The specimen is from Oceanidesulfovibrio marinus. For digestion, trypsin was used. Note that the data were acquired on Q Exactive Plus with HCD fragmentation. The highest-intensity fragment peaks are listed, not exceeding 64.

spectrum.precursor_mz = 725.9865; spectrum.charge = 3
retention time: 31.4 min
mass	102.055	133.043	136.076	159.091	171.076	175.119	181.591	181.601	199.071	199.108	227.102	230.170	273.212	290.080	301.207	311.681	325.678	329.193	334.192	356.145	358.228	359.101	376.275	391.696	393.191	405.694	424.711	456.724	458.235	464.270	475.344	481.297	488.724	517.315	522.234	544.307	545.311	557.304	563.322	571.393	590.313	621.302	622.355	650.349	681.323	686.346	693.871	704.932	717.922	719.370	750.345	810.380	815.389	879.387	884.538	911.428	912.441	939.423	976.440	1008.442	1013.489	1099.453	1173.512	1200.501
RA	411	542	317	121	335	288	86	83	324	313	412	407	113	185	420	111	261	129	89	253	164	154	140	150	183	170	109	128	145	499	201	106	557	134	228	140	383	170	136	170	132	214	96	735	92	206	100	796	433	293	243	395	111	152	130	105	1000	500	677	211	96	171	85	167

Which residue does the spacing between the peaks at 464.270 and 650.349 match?
The spacing comes out at 186.079. That corresponds to tryptophan (W), residue mass 186.079.

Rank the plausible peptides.
(tmt)-AYWC(cam)EC(cam)TPEEVEAM(ox)R
Probability: 99%
Other candidates: none

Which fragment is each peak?
  175.119 y1
  393.191 y3
  522.234 y4
  621.302 y5
  750.345 y6
  879.387 y7
  976.440 y8
  488.724 y8++
  301.207 b1
  464.270 b2
  650.349 b3
  810.380 b4
  939.423 b5
  1099.453 b6
  1200.501 b7
  329.193 y3-CH4SO
  458.235 y4-CH4SO
  557.304 y5-CH4SO
  686.346 y6-CH4SO
  815.389 y7-CH4SO
  912.441 y8-CH4SO
  456.724 y8-CH4SO++
  1013.489 y9-CH4SO
  1173.512 y10-CH4SO
  273.212 a1
  622.355 a3
  911.428 a5
  356.145 PEE internal
  102.055 imm(E)
  133.043 imm(C(cam))
  136.076 imm(Y)
  159.091 imm(W)
  230.170 intact tag

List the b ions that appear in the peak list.
b1, b2, b3, b4, b5, b6 and b7.